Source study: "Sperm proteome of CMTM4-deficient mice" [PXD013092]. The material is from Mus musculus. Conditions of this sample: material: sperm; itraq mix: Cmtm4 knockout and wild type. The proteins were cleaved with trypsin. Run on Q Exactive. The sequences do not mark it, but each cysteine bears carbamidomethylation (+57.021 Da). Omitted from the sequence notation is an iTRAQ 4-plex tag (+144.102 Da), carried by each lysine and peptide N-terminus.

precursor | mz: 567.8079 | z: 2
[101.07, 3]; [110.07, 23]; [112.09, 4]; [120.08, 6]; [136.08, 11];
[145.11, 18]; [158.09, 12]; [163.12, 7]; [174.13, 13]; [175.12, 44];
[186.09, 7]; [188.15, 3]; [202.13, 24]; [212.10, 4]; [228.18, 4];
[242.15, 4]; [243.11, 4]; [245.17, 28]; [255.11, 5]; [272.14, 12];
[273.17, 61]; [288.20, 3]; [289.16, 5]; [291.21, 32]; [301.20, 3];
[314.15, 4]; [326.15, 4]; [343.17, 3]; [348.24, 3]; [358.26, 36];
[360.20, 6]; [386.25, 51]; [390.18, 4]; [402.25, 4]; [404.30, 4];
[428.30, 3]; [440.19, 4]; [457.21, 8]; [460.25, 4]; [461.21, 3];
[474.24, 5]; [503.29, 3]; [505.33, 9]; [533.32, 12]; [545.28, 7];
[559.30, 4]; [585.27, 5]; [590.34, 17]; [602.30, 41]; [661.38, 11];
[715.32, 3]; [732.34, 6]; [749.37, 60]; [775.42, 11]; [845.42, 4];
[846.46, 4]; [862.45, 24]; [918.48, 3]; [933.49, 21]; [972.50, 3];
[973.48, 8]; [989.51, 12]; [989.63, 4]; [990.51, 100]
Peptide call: GALFGANANR [0.99]
Modifications: only the fixed ones
Elemental formula: C46[13C]3H79N16[15N]O14
Mass error: -4.5 ppm
From protein: V-type proton ATPase subunit E 1 (Atp6v1e1, P50518)
Protein positions: 213-222
Protein's organism: Mus musculus
Measured neutral mass: 1133.601 Da
Peak assignments:
112.09  Imm-R-NH3
120.08  Imm-F
145.11  tag ion
158.09  y1-NH3
174.13  a1
175.12  y1
186.09  internal-AN
202.13  b1
243.11  internal-GAN
245.17  a2
272.14  y2-NH3
273.17  b2
289.16  y2
314.15  internal-GANA
343.17  y3-NH3
358.26  a3
360.20  y3
386.25  b3
390.18  internal-FGAN
457.21  y4-NH3
474.24  y4
505.33  a4
533.32  b4
545.28  y5
559.30  precursor-NH3++
585.27  y6-NH3
590.34  b5
602.30  y6
661.38  b6
732.34  y7-NH3
749.37  y7
775.42  b7
845.42  y8-NH3
846.46  b8
862.45  y8
933.49  y9